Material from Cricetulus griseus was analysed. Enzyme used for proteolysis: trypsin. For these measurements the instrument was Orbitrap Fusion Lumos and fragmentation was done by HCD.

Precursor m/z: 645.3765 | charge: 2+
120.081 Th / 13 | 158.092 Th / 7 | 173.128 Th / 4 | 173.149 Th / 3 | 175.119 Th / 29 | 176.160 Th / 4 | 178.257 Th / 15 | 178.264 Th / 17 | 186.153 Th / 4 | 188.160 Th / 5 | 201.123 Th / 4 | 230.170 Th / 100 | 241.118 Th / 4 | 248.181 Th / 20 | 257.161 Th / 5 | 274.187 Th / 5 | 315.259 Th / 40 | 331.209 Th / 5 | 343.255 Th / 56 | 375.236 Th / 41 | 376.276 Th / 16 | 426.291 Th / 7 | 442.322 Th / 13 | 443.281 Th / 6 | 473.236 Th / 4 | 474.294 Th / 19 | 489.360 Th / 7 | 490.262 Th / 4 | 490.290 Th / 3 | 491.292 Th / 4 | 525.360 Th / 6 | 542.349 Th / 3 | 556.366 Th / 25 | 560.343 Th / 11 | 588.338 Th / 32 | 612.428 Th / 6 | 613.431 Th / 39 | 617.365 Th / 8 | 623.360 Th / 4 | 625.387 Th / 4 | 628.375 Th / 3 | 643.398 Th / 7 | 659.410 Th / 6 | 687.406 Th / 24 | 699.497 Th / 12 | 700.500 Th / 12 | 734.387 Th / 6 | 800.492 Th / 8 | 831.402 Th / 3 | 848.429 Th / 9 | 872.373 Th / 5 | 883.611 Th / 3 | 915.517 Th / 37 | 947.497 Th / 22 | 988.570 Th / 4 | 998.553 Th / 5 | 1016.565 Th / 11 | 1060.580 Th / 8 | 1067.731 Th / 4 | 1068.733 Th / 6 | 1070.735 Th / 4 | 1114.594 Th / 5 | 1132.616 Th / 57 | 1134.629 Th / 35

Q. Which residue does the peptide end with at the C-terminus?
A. R, arginine.

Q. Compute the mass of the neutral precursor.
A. The expression (m/z − 1.00728) × 2 evaluates to 1288.738 Da.

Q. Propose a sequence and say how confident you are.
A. [TMT6plex]-LVNMLDTVR
Confidence: 0.99

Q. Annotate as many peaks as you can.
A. 158.09 [y_1-17] | 175.12 [y_1] | 230.17 [tag ion] | 257.16 [y_2-17] | 274.19 [y_2] | 315.26 [a_1] | 343.26 [b_1] | 375.24 [y_3] | 442.32 [b_2] | 473.24 [y_4-17] | 490.26 [y_4] | 556.37 [b_3] | 659.41 [a_4] | 687.41 [b_4] | 734.39 [y_6] | 800.49 [b_5] | 831.40 [y_7-17] | 848.43 [y_7] | 915.52 [b_6] | 947.50 [y_8] | 988.57 [a_7] | 998.55 [b_7-18] | 1016.57 [b_7]

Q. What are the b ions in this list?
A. b1, b2, b3, b4, b5, b6 and b7.

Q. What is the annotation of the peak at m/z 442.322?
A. At m/z 442.322 the ion is b_2, which denotes the first 2 residues (LV), charge 1+.

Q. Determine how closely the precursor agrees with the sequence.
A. The deviation from the calculated m/z of 645.3761 is +0.7 ppm.

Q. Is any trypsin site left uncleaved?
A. Zero.